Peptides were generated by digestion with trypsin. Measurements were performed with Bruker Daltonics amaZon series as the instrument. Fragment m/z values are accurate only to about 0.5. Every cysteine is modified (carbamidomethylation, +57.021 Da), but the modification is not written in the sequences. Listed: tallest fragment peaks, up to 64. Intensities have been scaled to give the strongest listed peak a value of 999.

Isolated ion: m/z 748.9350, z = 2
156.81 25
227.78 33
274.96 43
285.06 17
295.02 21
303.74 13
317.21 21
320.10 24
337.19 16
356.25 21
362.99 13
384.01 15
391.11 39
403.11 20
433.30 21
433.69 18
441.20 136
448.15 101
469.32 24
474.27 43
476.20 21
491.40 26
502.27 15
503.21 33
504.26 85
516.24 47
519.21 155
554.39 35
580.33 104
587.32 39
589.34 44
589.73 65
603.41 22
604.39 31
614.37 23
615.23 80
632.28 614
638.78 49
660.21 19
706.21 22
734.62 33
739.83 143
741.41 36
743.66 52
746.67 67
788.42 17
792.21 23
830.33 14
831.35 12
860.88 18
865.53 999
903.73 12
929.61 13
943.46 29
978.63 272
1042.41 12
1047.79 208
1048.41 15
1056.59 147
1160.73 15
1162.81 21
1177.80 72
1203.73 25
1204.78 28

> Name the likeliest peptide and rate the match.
{"YGVQAIPTLIFFK": "99%"}

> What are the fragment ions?
m/z 865.53: y7
m/z 632.28: b6
m/z 978.63: y8
m/z 519.21: b5
m/z 1056.59: b10
m/z 739.83: prec-18^2
m/z 441.20: y3
m/z 580.33: y10-18^2
m/z 448.15: b4
m/z 615.23: b6-17
m/z 1177.80: y10
m/z 638.78: y11^2
m/z 589.34: y10^2
m/z 554.39: y4
m/z 604.39: a6
m/z 943.46: b9
m/z 1203.73: b11
m/z 320.10: b3
m/z 614.37: b6-18
m/z 433.30: y7^2

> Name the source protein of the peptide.
Thioredoxin (trxA, K0NC79), residues 71 to 83.

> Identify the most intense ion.
At m/z 865.53 the ion is y7, which denotes the last 7 residues (PTLIFFK), charge 1+.

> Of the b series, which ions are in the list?
b3, b4, b5, b6, b9, b10 and b11.

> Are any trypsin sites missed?
The peptide contains none.